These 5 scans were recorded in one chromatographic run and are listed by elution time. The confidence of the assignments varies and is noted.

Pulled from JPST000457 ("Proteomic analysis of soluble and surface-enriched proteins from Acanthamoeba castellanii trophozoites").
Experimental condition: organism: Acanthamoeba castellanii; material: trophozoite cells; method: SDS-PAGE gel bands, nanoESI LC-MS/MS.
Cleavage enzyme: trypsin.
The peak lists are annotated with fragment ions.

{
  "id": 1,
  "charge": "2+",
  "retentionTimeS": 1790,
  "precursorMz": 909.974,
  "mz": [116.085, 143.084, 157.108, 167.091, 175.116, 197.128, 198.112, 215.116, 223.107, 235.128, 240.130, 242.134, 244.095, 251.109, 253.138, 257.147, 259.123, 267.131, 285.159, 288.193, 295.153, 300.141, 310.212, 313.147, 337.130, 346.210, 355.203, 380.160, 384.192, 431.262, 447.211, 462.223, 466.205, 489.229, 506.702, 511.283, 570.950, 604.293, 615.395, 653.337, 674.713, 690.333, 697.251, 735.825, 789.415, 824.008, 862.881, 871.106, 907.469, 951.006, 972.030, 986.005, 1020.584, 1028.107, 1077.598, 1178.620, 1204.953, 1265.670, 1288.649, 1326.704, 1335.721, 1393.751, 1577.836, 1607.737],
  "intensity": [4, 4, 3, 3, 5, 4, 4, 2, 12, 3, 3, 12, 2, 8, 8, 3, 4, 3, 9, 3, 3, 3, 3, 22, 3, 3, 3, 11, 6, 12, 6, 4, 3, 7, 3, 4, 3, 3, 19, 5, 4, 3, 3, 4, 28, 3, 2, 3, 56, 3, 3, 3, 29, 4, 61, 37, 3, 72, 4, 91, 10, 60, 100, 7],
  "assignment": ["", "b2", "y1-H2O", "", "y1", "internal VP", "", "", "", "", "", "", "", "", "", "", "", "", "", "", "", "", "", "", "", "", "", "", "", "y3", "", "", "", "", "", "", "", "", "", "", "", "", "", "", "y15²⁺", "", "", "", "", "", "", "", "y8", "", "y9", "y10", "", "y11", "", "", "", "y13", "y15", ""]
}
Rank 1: AAVPSGASTGIYEAIE[Methyl]LR
Match confidence: probable
Bond coverage: 9 of 17
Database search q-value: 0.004

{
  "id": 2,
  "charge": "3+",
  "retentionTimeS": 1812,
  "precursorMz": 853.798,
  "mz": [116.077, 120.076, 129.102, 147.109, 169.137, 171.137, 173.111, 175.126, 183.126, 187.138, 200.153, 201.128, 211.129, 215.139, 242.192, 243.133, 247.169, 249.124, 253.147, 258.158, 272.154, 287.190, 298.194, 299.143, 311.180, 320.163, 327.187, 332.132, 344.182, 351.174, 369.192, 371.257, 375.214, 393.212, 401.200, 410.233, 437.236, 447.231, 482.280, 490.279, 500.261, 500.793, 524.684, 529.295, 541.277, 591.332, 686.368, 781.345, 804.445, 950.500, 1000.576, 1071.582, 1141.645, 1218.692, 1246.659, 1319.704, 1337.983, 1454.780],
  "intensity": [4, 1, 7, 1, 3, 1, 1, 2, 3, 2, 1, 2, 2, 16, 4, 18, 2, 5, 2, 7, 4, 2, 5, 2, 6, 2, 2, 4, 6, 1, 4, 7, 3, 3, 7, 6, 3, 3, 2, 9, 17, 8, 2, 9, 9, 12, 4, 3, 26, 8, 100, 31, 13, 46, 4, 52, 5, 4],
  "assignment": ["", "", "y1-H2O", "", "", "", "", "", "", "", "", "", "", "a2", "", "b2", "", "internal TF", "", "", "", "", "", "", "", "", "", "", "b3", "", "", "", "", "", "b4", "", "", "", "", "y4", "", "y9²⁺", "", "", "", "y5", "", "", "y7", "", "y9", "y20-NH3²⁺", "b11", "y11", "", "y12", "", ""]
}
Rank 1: VE[Methyl]TGVLKPGM[Oxidation]VVTFAPVNVTTE[Methyl]VK
Match confidence: outside chance
Could also be: VE[Methyl]TGVLKP[Oxidation]GMVVTFAPVNVTTE[Methyl]VK - outside chance

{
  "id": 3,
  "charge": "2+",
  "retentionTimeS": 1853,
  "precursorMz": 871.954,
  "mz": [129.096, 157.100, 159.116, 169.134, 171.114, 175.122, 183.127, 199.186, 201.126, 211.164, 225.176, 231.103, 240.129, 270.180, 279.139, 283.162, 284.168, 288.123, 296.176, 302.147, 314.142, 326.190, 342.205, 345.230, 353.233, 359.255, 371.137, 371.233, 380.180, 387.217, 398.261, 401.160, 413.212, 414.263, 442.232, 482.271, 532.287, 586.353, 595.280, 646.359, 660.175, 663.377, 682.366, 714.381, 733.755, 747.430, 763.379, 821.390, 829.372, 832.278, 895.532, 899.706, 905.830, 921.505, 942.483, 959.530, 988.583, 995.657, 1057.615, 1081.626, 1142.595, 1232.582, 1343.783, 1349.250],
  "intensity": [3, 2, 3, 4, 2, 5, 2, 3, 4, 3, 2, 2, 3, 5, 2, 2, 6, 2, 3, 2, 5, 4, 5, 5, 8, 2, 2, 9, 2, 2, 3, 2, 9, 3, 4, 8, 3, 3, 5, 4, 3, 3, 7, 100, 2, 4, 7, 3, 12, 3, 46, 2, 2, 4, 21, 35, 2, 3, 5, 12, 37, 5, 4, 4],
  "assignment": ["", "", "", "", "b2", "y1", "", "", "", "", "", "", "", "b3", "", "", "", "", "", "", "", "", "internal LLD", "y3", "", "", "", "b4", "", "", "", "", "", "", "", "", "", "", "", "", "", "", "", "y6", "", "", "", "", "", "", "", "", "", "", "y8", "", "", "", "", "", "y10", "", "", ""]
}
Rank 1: GLVTETSLLDPE[Methyl]EGIR
Match confidence: uncertain
Could also be: GLVTETSLLDPEE[Methyl]GIR - uncertain

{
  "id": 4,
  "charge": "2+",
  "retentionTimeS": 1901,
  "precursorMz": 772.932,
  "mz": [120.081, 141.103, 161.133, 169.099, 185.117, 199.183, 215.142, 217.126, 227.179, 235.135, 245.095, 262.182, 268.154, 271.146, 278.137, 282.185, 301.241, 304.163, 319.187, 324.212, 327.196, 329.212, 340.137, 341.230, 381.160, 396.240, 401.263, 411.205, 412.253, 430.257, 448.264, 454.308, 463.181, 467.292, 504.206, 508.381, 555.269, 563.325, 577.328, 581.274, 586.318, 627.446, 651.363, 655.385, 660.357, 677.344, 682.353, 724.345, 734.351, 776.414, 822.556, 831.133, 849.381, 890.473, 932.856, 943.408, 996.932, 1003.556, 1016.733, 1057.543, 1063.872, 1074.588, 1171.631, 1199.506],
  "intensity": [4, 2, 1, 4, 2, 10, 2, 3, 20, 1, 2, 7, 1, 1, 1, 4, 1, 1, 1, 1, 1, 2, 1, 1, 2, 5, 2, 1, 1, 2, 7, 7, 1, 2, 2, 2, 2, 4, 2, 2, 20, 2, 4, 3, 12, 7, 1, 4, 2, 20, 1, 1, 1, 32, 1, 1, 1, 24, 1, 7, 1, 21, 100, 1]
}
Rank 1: not identified

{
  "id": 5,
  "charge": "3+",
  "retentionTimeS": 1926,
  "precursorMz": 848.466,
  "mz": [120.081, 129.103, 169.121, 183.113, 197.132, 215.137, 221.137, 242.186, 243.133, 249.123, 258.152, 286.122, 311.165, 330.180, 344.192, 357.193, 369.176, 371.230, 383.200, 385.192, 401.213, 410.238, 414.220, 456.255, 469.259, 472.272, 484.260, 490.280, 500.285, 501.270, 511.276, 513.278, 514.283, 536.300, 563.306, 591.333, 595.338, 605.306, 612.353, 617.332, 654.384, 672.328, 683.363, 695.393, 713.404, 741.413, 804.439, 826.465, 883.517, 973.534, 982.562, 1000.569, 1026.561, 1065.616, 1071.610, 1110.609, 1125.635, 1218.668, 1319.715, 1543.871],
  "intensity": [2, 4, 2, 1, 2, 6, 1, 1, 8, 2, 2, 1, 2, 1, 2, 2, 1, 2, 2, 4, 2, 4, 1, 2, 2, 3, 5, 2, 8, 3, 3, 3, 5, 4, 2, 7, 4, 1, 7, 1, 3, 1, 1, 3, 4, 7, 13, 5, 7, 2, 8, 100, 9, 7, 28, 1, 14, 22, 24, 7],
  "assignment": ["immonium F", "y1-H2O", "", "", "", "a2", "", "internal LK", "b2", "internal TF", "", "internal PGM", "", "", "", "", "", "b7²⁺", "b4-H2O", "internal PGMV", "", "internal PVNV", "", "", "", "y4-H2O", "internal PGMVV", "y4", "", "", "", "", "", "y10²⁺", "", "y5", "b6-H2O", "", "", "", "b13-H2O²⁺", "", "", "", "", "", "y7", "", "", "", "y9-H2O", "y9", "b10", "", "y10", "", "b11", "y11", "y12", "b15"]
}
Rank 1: VE[Methyl]TGVLKPGMVVTFAPVNVTTE[Methyl]VK
Match confidence: outside chance